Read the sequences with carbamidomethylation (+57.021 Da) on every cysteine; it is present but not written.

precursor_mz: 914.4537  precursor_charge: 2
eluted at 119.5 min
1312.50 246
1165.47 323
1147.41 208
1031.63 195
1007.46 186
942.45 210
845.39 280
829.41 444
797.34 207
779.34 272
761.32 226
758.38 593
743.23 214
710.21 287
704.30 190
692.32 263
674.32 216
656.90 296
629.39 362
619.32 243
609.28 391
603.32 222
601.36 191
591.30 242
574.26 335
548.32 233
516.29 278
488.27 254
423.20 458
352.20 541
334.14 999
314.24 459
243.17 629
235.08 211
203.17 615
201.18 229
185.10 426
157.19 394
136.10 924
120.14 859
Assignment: STYAN[+0.9840]ATSPLTGFLEALA
Estimated probability: 0.95
Calculated monoisotopic mass: 1826.8938 Da
Precursor mass error: -0.5 ppm
Share of listed intensity explained: 54%
Precursor neutral mass: 1826.893 Da
Residues whose order the peaks leave open: S1-Y3, N5-A6, P9-L10, T11-G12, L14-A16, L17-A18
Peak labels: imm(F) at 120.14 | imm(Y) at 136.10 | y2-H2O at 185.10 | y2 at 203.17 | b3-H2O at 334.14 | b3 at 352.20 | b4 at 423.20 | y5 at 516.29 | b6-H2O at 591.30 | b6 at 609.28 | b7-H2O at 692.32 | b7 at 710.21 | b8-H2O at 779.34 | b8 at 797.34 | b10 at 1007.46 | y10 at 1031.63 | b12 at 1165.47 | b13 at 1312.50

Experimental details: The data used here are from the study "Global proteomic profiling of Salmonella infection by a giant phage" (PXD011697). The sample: organism: Salmonella enterica serovar Typhimurium; material: cells; medium: M9CA medium with glucose. Digestion enzyme: trypsin. The spectra were recorded on Orbitrap Fusion Lumos. Fragment tolerance: 0.5 m/z.